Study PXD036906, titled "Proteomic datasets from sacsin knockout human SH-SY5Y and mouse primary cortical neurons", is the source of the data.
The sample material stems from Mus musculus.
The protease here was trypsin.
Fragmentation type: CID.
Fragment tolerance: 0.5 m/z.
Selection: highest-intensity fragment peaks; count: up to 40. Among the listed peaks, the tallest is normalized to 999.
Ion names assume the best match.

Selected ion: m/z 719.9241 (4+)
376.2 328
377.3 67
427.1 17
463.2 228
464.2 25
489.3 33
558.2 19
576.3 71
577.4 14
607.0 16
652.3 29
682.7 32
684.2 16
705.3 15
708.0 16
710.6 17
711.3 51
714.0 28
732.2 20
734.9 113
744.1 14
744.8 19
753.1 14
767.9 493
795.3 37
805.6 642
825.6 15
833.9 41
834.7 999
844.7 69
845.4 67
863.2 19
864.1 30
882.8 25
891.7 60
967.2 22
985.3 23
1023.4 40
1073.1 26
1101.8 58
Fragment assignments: 376.2 y1 +K[TMT6plex]; 463.2 y2 +S; 576.3 y3 +L; 795.3 b12^2; 967.2 b15^2 +VPF; 1101.8 b18^2 +LVG; 734.9 b18^3; 377.3 y1+i; 464.2 y2+i; 577.4 y3+i
Proposed sequence: [TMT6plex]-QDQIQQVVNHGLVPFLVGVLSK[TMT6plex]
Assignment confidence: confident
Calculated mass: 2875.6689 Da
Precursor error: -0.6 ppm
Intensity explained: 25%
Protein: Importin subunit alpha-1 (Kpna2, P52293)
Position in protein: 367-388
Taxon: Mus musculus